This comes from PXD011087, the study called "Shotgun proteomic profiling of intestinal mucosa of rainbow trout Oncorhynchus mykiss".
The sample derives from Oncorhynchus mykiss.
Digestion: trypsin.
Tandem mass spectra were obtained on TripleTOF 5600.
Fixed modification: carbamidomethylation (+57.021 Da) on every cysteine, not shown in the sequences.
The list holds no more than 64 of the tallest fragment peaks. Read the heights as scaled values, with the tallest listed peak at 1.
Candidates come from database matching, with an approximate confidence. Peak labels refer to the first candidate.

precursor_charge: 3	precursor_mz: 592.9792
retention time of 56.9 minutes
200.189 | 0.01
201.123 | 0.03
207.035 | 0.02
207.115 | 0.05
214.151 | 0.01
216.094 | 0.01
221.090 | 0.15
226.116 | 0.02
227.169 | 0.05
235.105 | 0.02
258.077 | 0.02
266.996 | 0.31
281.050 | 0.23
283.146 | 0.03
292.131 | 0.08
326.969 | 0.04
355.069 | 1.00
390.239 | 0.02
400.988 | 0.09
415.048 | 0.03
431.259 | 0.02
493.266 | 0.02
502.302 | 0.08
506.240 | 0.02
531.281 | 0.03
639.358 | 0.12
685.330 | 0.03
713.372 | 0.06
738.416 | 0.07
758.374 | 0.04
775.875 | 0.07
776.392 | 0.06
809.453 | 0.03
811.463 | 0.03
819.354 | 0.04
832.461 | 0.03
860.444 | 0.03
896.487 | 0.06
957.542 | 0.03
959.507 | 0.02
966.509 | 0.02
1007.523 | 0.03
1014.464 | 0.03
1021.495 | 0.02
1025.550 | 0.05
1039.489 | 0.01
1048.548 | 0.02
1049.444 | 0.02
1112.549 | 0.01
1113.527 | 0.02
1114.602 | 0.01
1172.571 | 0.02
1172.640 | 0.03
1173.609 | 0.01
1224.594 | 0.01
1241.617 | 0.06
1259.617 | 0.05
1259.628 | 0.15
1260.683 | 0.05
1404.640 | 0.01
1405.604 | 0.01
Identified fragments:
y4	431.259
y5 +A	502.302
y6 +H	639.358
y7 +V	738.416
y8 +A	809.453
y9 +S	896.487
y10 +E	1025.550
y12 +SF	1259.628
y14²⁺ +YQ	775.875
b2 +LI	227.169
b3 +Y	390.239
b9	1039.489
y10-H2O	1007.523
y12-H2O	1241.617
y13-H2O²⁺	685.330
b9-H2O	1021.495
Interpretation: LIYQSFESAVHAGQVK (very high)
Modified residues: none; Calculated monoisotopic mass: 1775.9206 Da; Precursor mass error: -2.7 ppm; Explained intensity: 23%; Backbone bonds with an ion: 10 of 15; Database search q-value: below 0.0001; Measured neutral mass: 1775.916 Da; Residues the ladder does not order: S5-F6, G13-K16